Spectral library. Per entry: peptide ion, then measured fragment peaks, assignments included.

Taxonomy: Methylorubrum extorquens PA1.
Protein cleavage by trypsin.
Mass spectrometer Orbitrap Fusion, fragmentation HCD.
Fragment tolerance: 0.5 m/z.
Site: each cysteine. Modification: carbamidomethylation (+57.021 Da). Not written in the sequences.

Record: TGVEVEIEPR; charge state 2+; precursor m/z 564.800
129.25 11
143.08 22
157.02 10
159.16 31 b2
175.07 8 y1
201.09 22
211.12 8
213.15 20
229.18 39
255.15 12 y2-NH3
258.06 39 b3
272.17 64 y2
273.12 9
328.20 8
359.15 12 a4
369.23 13 b4-H2O
371.54 8 y6++
387.21 38 b4
401.16 20 y3
402.17 13
464.12 12
471.09 8
486.28 8 b5
514.30 42 y4
555.88 11 precursor-H2O++
557.79 8
592.91 7
616.38 9
643.42 100 y5
644.51 11 y5 iso1
668.41 12
677.59 8
724.54 9
738.45 8
742.47 66 y6
743.58 16 y6 iso1
789.23 8
853.46 13 y7-H2O
871.48 95 y7
872.43 17 y7 iso1
Confidence: firm, 99%

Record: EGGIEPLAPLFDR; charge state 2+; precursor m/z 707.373
120.17 7 Imm-F
129.21 4
143.19 9
159.20 7 a2
175.10 8 y1
183.26 11
187.10 5 b2
198.03 5
199.09 4
211.03 4
226.16 5 b3-H2O
243.03 5
244.05 13 b3
258.03 4
282.10 5
286.26 4
302.10 5
311.08 37
312.04 6
329.14 16 a4
339.17 16 b4-H2O
357.08 15 b4
373.14 9
440.18 4
447.37 4
458.27 9 a5
464.78 16 y8++
468.28 7 b5-H2O
486.18 8 b5
634.97 4
647.41 35 y5
648.31 8 y5 iso1
718.44 12 y6
719.41 5 y6 iso1
831.65 4 y7
928.60 100 y8
929.66 26 y8 iso1
1039.62 5 y9-H2O
1057.64 22 y9
1058.53 7 y9 iso1
Confidence: firm, 99%

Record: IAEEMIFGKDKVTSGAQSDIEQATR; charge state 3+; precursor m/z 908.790
185.18 45 b2
443.26 19 b4
475.35 38 y4
574.30 35 b5
575.26 18
604.34 27 y5
717.46 21 y6
761.50 17 y21+++
805.06 19
832.50 31 y7
848.01 22
863.61 19
889.20 17
891.37 21 b8
903.43 100
918.16 24
919.51 49 y8
920.60 39
946.41 75 y18++
947.19 30
1004.77 26 b19++
1010.66 24 y19-H2O++
1011.99 18
1019.80 93 y19++
1020.60 26
1047.54 35 y9
1048.63 34
1076.43 54 y20++
1077.16 37
1132.91 26
1141.91 57 y21++
1142.78 36
1175.67 35 y11
1176.67 42
1206.74 39
1262.62 24 y12 or b11
1263.78 25
1271.30 26
1363.70 26 y13
1364.65 25 y13 iso1
Confidence: firm, 99%

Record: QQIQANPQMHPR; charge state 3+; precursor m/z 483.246
129.24 22
175.13 15 y1
187.20 15
226.06 18
227.04 14
239.09 28
240.02 28
242.12 22
272.13 33 y2
326.29 13
339.56 14
353.20 13 b3-NH3
365.91 23
383.33 100 y6++
384.22 14
409.28 27 y3
422.43 12
433.95 21
440.11 21
452.19 32
466.32 14
468.19 11
474.35 14
475.51 20
477.57 13 precursor-H2O+++
480.21 19
522.70 15
531.16 39
532.05 12
540.38 46 y4
541.39 22 y4 iso1
550.65 14
551.39 13 b5-H2O
651.52 14
665.43 27
666.39 23
668.40 22 y5
752.39 13
765.39 45 y6
766.37 28 y6 iso1
Confidence: firm, 99%